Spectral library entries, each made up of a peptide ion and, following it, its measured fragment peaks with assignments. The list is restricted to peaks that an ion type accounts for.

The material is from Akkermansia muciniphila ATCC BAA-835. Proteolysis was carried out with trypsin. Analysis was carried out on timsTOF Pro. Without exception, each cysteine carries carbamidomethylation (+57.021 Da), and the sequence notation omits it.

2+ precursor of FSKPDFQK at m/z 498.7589
634.317,100 <y5>
996.512,99 <precursor>
849.444,32 <y7>
617.289,11 <y5-NH3>
422.238,11 <y3>
850.403,9 <b7>
575.281,9 <b5>
762.415,9 <y6>
488.210,8 <internal-PDFQ>
537.267,7 <y4>
722.346,6 <b6>
381.712,5 <y6(2+)>
216.135,5 <internal-SK>
490.244,5 <precursor-NH3(2+)>
832.410,4 <b7-H2O>
363.201,4 <b3>
489.755,4 <precursor-H2O(2+)>
557.263,3 <b5-H2O>
616.307,3 <y5-H2O>
831.433,2 <y7-H2O>
276.134,2 <internal-FQ>
460.255,2 <b4>
345.196,2 <b3-H2O>
213.088,2 <internal-PD>
360.155,2 <internal-PDF>
745.391,1 <y6-NH3>
425.708,1 <b7(2+)>
833.370,1 <b7-NH3>
405.215,1 <y3-NH3>
416.226,1 <y7-H2O(2+)>
341.180,1 <internal-KPD>
520.240,1 <y4-NH3>
428.213,1 <internal-SKPD>
235.106,1 <b2>
Conf.: high